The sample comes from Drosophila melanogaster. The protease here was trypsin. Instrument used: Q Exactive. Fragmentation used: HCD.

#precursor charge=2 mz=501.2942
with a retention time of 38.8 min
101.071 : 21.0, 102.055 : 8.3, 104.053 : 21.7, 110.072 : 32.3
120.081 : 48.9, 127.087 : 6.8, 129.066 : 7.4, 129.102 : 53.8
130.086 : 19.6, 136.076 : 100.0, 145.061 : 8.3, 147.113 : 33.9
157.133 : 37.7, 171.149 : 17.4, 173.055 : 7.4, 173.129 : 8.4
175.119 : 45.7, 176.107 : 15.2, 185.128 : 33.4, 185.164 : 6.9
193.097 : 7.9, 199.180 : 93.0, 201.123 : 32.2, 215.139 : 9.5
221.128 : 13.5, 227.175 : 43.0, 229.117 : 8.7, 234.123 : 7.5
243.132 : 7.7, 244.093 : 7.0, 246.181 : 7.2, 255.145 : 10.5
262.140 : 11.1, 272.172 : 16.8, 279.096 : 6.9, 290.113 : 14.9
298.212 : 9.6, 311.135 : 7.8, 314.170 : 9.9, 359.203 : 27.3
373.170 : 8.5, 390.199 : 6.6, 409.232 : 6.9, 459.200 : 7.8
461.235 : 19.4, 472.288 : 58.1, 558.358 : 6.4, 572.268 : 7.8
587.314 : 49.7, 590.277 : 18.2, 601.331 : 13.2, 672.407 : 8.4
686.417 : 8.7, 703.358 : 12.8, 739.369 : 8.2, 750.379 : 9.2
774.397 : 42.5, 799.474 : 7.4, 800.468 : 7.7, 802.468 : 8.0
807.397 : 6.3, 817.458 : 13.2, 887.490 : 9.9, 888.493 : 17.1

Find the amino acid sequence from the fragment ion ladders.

The precursor at m/z 501.2942, charge 2+, has a neutral mass of 1000.574 Da.

The y series is read from the C-terminus and starts from water plus a proton (19.018):
y1 147.113: +128.095 = K
y2 246.181: +99.068 = V
y? 558.358: +312.177 = unidentified residues
y? 686.417: +128.059 = Q
y? 817.458: +131.041 = M
y? 888.493: +71.035 = A
Delta (MH+ - last y): 113.09 = L/I

Together the steps give LAMQ<312.177>VK, with each open stretch written as its mass. Read L as L or I.

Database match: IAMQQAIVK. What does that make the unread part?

QAI weighs 312.180, for the gap of 312.177.
Its calculated mass is 1000.574 Da, and the precursor gives 1000.574.

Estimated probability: 0.99
What each peak is: 101.071 = imm(Q); 104.053 = imm(M); 129.102 = y1-H2O; 130.086 = y1-NH3; 147.113 = y1; 157.133 = a2; 185.128 = b2; 246.181 = y2; 409.232 = y7^2; 558.358 = y5; 686.417 = y6; 817.458 = y7; 888.493 = y8